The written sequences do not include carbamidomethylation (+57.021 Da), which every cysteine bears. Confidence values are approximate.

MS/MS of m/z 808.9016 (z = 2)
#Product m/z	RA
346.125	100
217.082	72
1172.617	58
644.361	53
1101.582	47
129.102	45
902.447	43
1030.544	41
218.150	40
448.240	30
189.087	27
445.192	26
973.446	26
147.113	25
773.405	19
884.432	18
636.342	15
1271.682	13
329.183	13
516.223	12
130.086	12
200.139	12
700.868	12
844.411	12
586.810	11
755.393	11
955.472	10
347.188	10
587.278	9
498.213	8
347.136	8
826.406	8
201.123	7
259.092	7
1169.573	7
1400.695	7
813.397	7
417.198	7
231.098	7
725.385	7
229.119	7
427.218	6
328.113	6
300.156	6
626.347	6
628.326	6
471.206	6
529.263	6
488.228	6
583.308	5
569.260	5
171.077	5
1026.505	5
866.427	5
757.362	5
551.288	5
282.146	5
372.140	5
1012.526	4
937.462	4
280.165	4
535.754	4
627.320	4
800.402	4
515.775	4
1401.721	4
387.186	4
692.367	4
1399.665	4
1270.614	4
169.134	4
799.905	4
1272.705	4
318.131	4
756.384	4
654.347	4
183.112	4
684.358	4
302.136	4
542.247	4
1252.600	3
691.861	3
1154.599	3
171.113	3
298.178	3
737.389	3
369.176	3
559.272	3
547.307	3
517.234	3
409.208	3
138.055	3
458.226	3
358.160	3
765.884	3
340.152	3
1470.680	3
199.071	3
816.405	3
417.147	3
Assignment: SEEVAAKEEPVTEAK
Match probability: 0.99
Close rivals: nothing close
PTMs: none; Precursor error: -3.4 ppm; Share of listed intensity explained: 84%; Backbone bonds with an ion: 13 of 14; Stretches of unproven order: S1-E2
Identified fragments:
129.102  y1-H2O
130.086  y1-NH3
147.113  y1
171.113  internal-VA
189.087  a2
199.071  b2-H2O
200.139  y2-H2O
201.123  y2-NH3
217.082  b2
218.150  y2
229.119  internal-EV
231.098  internal-TE
259.092  internal-EE
280.165  internal-PVT-H2O
282.146  internal-EVA-H2O
298.178  internal-PVT
300.156  internal-EVA
302.136  internal-TEA
318.131  a3
328.113  b3-H2O
329.183  y3-H2O
340.152  internal-EEV-H2O
346.125  b3
347.188  y3
358.160  internal-EEV
369.176  internal-KEE-H2O
387.186  internal-KEE
417.198  a4
427.218  internal-EPVT
445.192  b4
448.240  y4
458.226  internal-AKEE
515.775  y9^2
535.754  b10^2
547.307  y5
551.288  y10^2
569.260  b6-H2O
586.810  y11^2
626.347  y6-H2O
636.342  y12^2
644.361  y6
691.861  y13-H2O^2
692.367  y13-H2O^2 M+1
700.868  y13^2
755.393  y7-H2O
756.384  y7-NH3
773.405  y7
799.905  parent-H2O^2
800.402  parent-H2O^2 M+1
816.405  a8
844.411  b8
884.432  y8-H2O
902.447  y8
973.446  b9
1012.526  y9-H2O
1030.544  y9
1101.582  y10
1154.599  y11-H2O
1169.573  b11
1172.617  y11
1252.600  b12-H2O
1270.614  b12
1271.682  y12
1399.665  b13
1470.680  b14

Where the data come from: The sample was obtained from Oryctolagus cuniculus. The sample: material: brain-derived extracellular vesicles. Digestion was done with trypsin. Spectra were acquired on Orbitrap Exploris 240.